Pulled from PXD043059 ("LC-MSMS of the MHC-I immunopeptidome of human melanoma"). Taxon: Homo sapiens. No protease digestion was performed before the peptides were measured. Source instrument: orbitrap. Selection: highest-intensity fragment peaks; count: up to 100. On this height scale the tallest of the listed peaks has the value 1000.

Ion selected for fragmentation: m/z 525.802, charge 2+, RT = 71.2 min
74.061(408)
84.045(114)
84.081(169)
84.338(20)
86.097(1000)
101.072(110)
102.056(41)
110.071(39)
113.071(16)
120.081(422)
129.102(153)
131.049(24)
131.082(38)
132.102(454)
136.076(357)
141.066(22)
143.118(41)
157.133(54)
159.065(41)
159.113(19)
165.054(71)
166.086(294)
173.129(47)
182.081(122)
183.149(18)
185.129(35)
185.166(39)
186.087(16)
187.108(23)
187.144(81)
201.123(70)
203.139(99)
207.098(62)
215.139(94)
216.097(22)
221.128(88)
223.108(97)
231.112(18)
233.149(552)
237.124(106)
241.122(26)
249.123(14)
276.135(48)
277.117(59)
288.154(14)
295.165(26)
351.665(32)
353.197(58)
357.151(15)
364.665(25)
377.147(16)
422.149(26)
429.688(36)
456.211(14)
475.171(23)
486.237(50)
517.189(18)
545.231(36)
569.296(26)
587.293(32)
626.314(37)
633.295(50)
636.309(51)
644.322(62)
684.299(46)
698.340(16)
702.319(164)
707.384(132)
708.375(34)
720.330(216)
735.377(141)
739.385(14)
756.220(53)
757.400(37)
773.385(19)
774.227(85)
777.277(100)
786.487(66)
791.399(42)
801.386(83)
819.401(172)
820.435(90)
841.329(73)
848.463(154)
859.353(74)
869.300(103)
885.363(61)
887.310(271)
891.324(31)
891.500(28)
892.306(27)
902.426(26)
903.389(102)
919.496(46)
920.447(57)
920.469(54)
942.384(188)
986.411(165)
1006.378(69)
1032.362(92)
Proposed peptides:
1. TYQRSVLAL | very strong
Calculated monoisotopic mass: 1049.5869 Da
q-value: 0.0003
Protein match: Pogo transposable element with KRAB domain (POGK, Q9P215)
Species: Homo sapiens
Fragment assignments: 74.06 a1, 84.05 imm Q-NH3, 86.10 imm L/I, 101.07 imm Q, 132.10 y1, 136.08 imm Y, 185.13 y2-H2O, 203.14 y2, 237.12 a2, 636.31 b5, 707.38 a6, 735.38 b6, 786.49 y7, 848.46 b7, 891.50 a8, 919.50 b8